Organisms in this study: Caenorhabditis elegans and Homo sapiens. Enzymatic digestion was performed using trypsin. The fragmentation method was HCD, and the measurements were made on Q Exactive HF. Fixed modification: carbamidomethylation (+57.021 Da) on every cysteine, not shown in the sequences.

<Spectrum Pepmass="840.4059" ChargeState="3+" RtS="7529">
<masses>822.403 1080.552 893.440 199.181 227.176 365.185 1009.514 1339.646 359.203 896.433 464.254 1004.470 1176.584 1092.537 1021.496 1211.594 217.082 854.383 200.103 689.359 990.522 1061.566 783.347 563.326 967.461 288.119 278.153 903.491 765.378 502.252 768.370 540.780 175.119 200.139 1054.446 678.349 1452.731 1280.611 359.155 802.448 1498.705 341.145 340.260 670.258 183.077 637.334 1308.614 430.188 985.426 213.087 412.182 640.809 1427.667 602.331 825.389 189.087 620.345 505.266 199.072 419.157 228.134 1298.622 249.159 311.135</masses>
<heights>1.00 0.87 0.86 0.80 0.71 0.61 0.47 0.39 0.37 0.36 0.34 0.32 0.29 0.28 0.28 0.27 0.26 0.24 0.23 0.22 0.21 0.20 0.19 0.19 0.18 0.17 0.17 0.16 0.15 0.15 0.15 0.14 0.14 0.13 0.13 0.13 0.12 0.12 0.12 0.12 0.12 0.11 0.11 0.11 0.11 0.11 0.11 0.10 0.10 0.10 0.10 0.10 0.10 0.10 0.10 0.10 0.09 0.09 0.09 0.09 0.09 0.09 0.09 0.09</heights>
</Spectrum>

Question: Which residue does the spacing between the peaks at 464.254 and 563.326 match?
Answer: The difference is 99.072, which corresponds to valine (V), residue mass 99.068.

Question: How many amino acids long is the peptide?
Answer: The peptide is 25 residues long.

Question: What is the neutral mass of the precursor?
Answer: First m/z − 1.00728, then × 3: 2518.196 Da.

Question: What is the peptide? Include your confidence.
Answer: LISGEHMGALAMSEAQAGSDVVSMK
Match confidence: secure

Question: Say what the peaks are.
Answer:
822.403: y8
1080.552: b11
893.440: y9
199.181: a2
227.176: b2
365.185: y3
1009.514: b10
896.433: b9
464.254: y4
1004.470: y10-NH3
1092.537: y11
1021.496: y10
1211.594: b12
217.082: SE internal
200.103: AQ internal
563.326: y5
288.119: SEA internal
278.153: y2
765.378: y7
502.252: y10-H2O^2+
768.370: b7
540.780: b11^2+
678.349: y6
1280.611: b13-H2O
359.155: GSDV internal
1498.705: b15
637.334: b6
1308.614: y13
640.809: b13-H2O^2+
1427.667: b14
825.389: b8
189.087: SE-CO internal
505.266: b10^2+
199.072: SE-H2O internal
419.157: AMSE internal
1298.622: b13

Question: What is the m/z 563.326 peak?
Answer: The peak at m/z 563.326 belongs to y5, i.e. the last 5 residues (VVSMK), charge 1+.

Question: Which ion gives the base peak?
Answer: mz=822.403; ion=y8; description=the last 8 residues (GSDVVSMK), charge 1+